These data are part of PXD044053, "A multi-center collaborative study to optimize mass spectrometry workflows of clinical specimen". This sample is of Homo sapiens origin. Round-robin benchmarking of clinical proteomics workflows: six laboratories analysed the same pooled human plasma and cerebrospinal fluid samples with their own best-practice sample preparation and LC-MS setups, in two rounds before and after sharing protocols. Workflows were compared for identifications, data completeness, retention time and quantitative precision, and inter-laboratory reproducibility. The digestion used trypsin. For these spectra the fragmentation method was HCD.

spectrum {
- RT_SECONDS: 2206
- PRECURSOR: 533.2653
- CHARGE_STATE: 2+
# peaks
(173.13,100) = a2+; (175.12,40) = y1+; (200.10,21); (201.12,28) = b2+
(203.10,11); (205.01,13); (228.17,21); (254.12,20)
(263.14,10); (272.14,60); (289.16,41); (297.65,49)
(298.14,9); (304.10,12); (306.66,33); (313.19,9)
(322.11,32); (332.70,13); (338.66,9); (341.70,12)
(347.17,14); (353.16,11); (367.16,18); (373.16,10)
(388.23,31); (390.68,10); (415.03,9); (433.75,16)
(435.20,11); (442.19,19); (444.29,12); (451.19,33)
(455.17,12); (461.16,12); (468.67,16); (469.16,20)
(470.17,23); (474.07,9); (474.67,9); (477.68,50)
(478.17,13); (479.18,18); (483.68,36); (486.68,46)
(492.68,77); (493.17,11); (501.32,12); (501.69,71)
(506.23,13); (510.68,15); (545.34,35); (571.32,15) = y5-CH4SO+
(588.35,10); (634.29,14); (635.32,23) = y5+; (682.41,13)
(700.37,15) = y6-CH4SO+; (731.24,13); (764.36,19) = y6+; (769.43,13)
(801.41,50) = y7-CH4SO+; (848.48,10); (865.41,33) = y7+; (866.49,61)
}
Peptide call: SLTEEM(ox)ALR (confident)
Modifications: oxidation on M6 | Formula: C43H76N12O17S | Protein match: Dickkopf-related protein 3 (DKK3, Q9UBP4) | Location: 327-335 | Organism: Homo sapiens